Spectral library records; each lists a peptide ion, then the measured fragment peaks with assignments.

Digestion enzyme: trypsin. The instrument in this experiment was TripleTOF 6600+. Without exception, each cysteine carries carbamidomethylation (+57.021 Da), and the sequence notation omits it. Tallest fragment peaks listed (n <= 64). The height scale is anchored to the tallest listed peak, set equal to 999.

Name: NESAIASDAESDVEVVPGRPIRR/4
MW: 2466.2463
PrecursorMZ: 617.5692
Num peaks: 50
181.06 167
216.09 250
217.10 167
218.10 471
226.08 417 b2-H2O
244.10 999 b2
246.09 501
256.09 167
272.16 167 SAI internal
345.14 250 ASDA internal
384.16 521 b4-H2O
387.19 167 IASD internal
402.16 167 b4
414.19 167
417.27 167
426.27 250 y7++
475.81 417 y8++
478.26 501
515.25 279 b5
558.27 501
589.86 920 y10++
598.98 250 y16+++
662.38 501
671.35 668
696.91 334 y12++
726.89 334
740.42 750 y13++
740.88 250
741.44 251
742.39 668
762.41 250
863.46 250
888.97 167 y16-H2O++
898.46 78
955.50 83
955.54 83
956.53 167
977.99 167
983.45 167
1022.61 250
1033.56 255 y19++
1191.51 35
1191.56 83
1280.61 71
1406.52 76
1608.88 584 y14
1794.93 167 y16
1881.99 756 y17
1953.01 668 y18
2220.16 334
P(correct): 99%

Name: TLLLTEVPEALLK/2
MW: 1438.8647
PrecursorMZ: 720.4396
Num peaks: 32
147.11 231 y1
187.14 231 a2
188.15 154
215.14 539 b2
310.22 154
328.22 846 b3
441.31 154 b4
540.30 154
541.05 154
654.35 154
670.40 841 y6
711.44 154 p-H2O++
711.93 308 p-NH3++
769.47 490 y7
888.46 154
898.53 999 y8
899.51 154
999.45 154
999.56 922 y9
999.64 154
1112.67 999 y10
1139.60 66
1163.48 66
1163.65 66
1170.61 66
1225.74 616 y11
1226.79 77
1274.10 66
1295.61 66
1296.71 66
1369.62 70
1439.85 77 p
P(correct): 99%